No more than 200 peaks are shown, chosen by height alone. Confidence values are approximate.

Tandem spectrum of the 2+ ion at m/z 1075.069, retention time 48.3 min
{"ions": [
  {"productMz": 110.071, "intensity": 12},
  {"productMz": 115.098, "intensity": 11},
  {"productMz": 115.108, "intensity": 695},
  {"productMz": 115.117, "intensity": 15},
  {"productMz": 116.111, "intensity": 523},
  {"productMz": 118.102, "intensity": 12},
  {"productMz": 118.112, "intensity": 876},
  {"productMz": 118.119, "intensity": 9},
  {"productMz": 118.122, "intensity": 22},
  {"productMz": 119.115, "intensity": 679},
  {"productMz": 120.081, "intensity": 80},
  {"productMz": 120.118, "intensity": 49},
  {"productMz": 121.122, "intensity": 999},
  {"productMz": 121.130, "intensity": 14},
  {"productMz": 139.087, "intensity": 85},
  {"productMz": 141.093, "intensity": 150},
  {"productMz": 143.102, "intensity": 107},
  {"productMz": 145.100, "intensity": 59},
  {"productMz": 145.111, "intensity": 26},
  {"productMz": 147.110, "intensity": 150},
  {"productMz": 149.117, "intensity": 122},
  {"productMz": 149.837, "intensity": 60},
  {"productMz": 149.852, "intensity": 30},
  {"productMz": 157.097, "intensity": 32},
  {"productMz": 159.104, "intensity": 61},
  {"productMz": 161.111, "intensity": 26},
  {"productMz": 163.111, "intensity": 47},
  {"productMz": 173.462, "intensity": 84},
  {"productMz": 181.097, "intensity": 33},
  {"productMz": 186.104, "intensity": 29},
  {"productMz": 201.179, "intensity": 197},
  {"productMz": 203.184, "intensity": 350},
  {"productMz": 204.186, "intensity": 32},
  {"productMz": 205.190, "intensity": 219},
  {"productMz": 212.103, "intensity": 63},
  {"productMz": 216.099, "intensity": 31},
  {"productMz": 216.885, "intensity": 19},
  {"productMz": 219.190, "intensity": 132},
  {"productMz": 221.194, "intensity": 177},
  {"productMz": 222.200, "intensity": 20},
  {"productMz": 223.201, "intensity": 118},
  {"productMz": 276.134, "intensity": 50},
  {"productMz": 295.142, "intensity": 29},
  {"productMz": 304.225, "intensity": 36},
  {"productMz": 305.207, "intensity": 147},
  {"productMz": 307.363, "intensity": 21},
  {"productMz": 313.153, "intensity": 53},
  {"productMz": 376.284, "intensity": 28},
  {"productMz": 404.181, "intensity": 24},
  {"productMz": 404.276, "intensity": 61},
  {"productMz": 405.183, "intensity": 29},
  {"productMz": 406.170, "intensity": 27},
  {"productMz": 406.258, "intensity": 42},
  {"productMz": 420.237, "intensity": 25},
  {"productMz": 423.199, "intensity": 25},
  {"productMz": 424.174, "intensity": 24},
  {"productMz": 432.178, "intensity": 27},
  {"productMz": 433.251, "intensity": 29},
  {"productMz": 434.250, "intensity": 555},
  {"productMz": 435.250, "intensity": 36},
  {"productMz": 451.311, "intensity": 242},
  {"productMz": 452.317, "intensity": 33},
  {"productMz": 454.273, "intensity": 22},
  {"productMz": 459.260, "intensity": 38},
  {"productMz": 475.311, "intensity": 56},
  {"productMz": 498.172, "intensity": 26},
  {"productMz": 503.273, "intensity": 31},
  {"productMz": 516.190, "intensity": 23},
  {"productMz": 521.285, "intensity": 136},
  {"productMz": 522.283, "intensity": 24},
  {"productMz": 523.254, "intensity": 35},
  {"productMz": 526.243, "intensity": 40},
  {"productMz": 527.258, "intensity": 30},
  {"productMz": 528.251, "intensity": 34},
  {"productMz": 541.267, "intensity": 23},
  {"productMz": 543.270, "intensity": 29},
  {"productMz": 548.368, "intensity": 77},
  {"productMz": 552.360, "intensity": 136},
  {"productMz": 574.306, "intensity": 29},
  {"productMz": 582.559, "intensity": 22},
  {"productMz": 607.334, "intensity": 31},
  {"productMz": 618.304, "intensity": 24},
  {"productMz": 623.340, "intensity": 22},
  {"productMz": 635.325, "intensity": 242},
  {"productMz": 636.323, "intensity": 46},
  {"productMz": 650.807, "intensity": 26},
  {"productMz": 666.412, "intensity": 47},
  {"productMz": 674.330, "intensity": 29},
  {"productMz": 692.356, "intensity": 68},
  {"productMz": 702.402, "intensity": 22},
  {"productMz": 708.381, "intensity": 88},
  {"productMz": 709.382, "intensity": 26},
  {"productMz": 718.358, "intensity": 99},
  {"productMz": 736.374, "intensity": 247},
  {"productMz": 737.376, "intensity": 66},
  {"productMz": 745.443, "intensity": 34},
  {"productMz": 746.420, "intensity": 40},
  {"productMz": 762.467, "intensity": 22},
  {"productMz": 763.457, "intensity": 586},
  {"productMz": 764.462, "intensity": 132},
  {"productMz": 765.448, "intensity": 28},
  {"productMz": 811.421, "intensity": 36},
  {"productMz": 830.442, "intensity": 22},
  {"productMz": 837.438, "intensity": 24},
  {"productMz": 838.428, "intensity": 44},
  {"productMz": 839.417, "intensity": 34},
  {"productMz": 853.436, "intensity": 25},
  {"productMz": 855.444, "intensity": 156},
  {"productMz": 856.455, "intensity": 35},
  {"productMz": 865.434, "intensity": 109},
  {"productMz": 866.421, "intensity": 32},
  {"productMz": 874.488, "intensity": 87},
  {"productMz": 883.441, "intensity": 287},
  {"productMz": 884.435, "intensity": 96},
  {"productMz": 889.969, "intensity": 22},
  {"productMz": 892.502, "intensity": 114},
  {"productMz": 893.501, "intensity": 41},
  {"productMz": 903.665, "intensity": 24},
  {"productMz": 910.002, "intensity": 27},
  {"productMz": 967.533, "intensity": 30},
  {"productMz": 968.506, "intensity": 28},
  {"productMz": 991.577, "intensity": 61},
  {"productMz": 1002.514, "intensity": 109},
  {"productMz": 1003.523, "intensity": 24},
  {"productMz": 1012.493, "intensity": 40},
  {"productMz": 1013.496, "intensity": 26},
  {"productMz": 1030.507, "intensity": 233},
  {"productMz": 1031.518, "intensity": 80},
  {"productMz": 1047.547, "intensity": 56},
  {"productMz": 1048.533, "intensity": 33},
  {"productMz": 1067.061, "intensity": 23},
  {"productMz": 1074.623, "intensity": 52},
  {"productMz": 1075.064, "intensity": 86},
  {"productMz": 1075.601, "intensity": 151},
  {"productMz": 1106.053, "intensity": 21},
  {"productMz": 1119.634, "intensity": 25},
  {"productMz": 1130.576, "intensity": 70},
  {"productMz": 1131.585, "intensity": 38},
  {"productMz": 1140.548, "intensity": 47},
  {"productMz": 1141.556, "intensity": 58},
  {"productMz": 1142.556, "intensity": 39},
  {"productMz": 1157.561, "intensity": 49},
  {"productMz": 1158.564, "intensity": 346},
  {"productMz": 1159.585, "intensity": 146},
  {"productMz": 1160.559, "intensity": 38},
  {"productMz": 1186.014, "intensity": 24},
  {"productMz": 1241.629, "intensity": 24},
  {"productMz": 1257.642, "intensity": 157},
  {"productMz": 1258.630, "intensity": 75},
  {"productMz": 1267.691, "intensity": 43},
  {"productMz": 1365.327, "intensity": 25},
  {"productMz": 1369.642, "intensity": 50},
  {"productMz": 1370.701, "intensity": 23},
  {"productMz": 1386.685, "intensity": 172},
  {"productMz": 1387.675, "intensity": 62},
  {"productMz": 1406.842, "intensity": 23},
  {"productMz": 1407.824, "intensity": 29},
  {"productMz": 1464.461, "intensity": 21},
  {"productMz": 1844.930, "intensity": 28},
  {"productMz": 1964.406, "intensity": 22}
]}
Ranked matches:
#1 [iTRAQ8plex]-ESNTFFQVEPNTK[iTRAQ8plex] (0.99)
PTMs: an iTRAQ 8-plex tag on the N-terminus and an iTRAQ 8-plex tag on K13
Molecular formula: C82[13C]14H149N23[15N]2O30
Share of listed intensity explained: 65%
Backbone bonds with an ion: 12 of 12
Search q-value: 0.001
Ion assignments:
reporter	115.108
reporter	115.117
reporter	116.111
reporter	118.102
reporter	118.112
reporter	118.119
reporter	118.122
reporter	119.115
reporter	120.118
reporter	121.122
int(PN)	212.103
int(NT)	216.099
int(FQ)	276.134
int(FF)	295.142
a1	406.258
int(FFQ)	423.199
b1	434.250
b1 isotope	435.250
y1	451.311
y1 isotope	452.317
b2-18	503.273
b2	521.285
y2	552.360
a3	607.334
b3-17	618.304
b3	635.325
b3 isotope	636.323
y3	666.412
a4	708.381
a4 isotope	709.382
b4-18	718.358
b4	736.374
b4 isotope	737.376
y4-18	745.443
y4-17	746.420
y4	763.457
y4 isotope	764.462
a5	855.444
a5 isotope	856.455
b5-18	865.434
b5-17	866.421
y5-18	874.488
b5	883.441
y5	892.502
y5 isotope	893.501
y6	991.577
a6	1002.514
a6 isotope	1003.523
b6-18	1012.493
b6-18 isotope	1013.496
b6	1030.507
b6 isotope	1031.518
precursor^2+	1075.064
y7	1119.634
a7	1130.576
a7 isotope	1131.585
b7-18	1140.548
b7-17	1141.556
b7-17 isotope	1142.556
b7	1158.564
b8	1257.642
b9-17	1369.642
b9	1386.685

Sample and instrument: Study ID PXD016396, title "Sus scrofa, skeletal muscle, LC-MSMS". This sample is of Sus scrofa domesticus origin. Recorded for this sample: run type: fraction series; strain: Duroc x Landrace x Large White crossbred; material: longissimus dorsi skeletal muscle; multiplexed diets: control (1.31% lysine), lysine deficiency (0.83% lysine), lysine rescue, pooled reference; fraction: 12. enzyme=trypsin. Run on Orbitrap Fusion, fragmented with HCD.